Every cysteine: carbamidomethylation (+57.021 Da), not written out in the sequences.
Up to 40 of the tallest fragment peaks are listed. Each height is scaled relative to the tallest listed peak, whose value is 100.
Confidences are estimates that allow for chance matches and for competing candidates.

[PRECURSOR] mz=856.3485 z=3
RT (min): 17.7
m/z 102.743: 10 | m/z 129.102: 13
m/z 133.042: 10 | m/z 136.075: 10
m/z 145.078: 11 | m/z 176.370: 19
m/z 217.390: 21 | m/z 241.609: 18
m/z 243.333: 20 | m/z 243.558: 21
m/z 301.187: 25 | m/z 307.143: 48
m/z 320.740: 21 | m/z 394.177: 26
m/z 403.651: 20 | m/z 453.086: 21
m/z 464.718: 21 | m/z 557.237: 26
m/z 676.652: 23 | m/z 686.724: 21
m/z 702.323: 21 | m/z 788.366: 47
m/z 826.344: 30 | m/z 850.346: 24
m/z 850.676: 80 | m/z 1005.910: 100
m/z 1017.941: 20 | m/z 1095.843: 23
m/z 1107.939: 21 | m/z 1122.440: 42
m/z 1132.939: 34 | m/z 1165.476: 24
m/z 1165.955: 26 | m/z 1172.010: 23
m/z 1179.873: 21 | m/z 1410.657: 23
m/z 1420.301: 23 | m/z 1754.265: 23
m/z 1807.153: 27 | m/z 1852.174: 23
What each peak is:
y2 +CK: 307.143
y3 +S: 394.177
y4 +Y: 557.237
b7++: 464.718
b12++: 788.366
b15++ +CCD: 1005.910
y1-H2O: 129.102
b17-NH3++: 1122.440
precursor-H2O+++: 850.346
precursor-NH3+++: 850.676
immonium C(cam): 133.042
immonium Y: 136.075
Best hit: FRHSEDRPFKCDCCDYSCK
Estimated confidence: 0.90
Mods: only the fixed ones
Chemical formula: C105H155N33O35S4
Theoretical neutral mass: 2566.0246 Da
Bonds covered: 5 of 18

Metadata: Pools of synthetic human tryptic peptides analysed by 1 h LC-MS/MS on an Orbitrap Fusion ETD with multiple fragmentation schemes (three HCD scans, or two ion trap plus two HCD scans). Experimental condition: run type: standard. For these spectra the fragmentation method was HCD. The peptides are synthetic standards.